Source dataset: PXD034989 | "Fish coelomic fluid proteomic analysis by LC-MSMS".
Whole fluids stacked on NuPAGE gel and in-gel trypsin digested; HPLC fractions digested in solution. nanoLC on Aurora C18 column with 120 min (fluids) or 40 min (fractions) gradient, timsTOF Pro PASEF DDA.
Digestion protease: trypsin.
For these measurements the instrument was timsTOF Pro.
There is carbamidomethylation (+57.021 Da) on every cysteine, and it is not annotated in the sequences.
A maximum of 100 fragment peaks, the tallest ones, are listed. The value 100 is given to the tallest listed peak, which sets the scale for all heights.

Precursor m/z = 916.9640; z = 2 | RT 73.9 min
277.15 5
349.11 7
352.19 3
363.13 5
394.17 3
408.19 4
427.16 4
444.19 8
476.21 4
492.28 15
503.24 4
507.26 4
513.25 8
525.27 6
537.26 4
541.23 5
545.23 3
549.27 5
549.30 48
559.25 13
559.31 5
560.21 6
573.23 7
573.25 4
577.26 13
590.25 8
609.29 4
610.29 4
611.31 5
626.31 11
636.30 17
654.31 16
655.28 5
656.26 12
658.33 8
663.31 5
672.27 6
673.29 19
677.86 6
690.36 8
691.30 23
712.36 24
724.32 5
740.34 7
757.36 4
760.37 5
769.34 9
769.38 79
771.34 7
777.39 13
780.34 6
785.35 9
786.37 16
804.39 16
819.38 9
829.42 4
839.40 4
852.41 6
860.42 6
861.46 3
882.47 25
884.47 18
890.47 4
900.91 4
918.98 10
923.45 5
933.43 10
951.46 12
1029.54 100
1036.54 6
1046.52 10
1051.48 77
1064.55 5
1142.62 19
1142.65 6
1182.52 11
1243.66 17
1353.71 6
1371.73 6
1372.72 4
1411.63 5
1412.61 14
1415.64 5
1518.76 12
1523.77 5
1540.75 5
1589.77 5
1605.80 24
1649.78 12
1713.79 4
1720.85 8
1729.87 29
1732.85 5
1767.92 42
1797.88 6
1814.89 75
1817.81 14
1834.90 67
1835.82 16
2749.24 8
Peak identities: 492.28: y4 | 549.30: y5 +G | 712.36: y6 +Y | 769.38: y7 +G | 882.47: y8 +L | 1029.54: y9 +F | 1142.62: y10 +I | 1243.66: y11 +T | 1371.73: y12 +Q | 1518.76: y13 +M[Oxidation] | 1605.80: y14 +S | 860.42: y15 2+ +N | 590.25: b5 | 691.30: b6 +T | 804.39: b7 +I | 951.46: b8 +F | 1064.55: b9 +L | 277.15: y2-NH3 | 1353.71: y12-H2O | 677.86: y12-NH3 2+ | 444.19: b4-H2O | 573.23: b5-NH3 | 673.29: b6-H2O | 786.37: b7-H2O | 1046.52: b9-H2O | 663.31: a6 | 1036.54: a9 | 363.13: int(SM[Oxidation]Q)
Best hit: INSM[Oxidation]QTIFLGYGPTFK
Confidence in the match: very high
Modified residues: oxidation on M4
Explained intensity: 41%
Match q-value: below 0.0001